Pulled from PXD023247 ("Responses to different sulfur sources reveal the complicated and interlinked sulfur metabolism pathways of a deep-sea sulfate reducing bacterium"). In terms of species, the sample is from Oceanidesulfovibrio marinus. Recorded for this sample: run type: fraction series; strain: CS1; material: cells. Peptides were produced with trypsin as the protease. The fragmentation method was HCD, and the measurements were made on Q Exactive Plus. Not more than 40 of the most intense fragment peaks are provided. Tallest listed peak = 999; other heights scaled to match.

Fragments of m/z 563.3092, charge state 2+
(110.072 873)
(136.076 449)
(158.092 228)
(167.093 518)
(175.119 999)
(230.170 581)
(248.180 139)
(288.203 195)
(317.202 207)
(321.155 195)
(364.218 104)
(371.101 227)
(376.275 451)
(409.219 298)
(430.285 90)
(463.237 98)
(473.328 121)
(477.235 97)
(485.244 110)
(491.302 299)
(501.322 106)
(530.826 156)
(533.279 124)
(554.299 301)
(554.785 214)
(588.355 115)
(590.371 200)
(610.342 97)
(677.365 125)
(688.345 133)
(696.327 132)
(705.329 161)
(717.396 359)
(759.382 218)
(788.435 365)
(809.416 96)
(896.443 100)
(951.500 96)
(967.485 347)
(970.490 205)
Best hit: (+229.16)-SLASEAYR
Certainty: 0.99
Other possibilities: nothing close
PTMs: a TMT 6/10/11-plex tag on the N-terminus | Matched intensity: 48% | Bond coverage: 7 of 7 | Protein match: Polysaccharide biosynthesis tyrosine autokinase (E8L03_20185, A0ABX6NK86) | Order not shown by the fragments: none
Fragment assignments: imm Y at 136.076, y1-NH3 at 158.092, y1 at 175.119, tag ion at 230.170, b1 at 317.202, y2-NH3 at 321.155, y3 at 409.219, b2 at 430.285, a3 at 473.328, b3 at 501.322, p-H2O 2+ at 554.299, b4 at 588.355, y6 at 696.327, b5 at 717.396, b6 at 788.435, y7 at 809.416, b7 at 951.500